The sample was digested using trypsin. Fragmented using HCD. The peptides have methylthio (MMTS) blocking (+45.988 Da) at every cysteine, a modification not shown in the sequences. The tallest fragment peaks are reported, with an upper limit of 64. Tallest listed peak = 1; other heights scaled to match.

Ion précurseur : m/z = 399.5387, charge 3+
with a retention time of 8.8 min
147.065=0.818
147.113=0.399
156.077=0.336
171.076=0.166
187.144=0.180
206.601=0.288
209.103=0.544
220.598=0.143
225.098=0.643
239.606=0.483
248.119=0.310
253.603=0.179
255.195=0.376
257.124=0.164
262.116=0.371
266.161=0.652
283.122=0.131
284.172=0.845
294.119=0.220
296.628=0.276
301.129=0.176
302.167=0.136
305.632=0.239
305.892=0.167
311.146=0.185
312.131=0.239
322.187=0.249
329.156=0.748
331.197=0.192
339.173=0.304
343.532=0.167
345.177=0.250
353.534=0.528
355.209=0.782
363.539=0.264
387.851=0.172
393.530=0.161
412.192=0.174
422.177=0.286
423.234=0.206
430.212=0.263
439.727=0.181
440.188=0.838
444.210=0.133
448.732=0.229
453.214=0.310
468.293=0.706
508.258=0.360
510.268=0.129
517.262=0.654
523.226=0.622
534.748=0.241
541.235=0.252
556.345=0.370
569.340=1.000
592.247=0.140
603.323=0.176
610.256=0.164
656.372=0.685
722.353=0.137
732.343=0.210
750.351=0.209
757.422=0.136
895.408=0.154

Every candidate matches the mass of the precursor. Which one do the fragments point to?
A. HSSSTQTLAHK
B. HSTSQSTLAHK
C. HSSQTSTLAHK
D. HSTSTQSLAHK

C. Matched b and y ions per candidate: 7 for A, 8 for B, 12 for C and 5 for D.

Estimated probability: 99%
Fragment ions: 569.340 y5 | 284.172 y2 | 440.188 b4 | 355.209 y3 | 468.293 y4 | 656.372 y6 | 266.161 y2-H2O | 225.098 b2 | 523.226 b5-H2O | 209.103 int. AH | 147.113 y1 | 262.116 b5-H2O²⁺ | 422.177 b4-H2O | 541.235 b5 | 322.187 int. LAH | 305.632 b6-H2O²⁺ | 312.131 b3 | 294.119 b3-H2O | 423.234 int. TLAH | 412.192 a4 | 610.256 b6-H2O | 220.598 b4²⁺ | 757.422 y7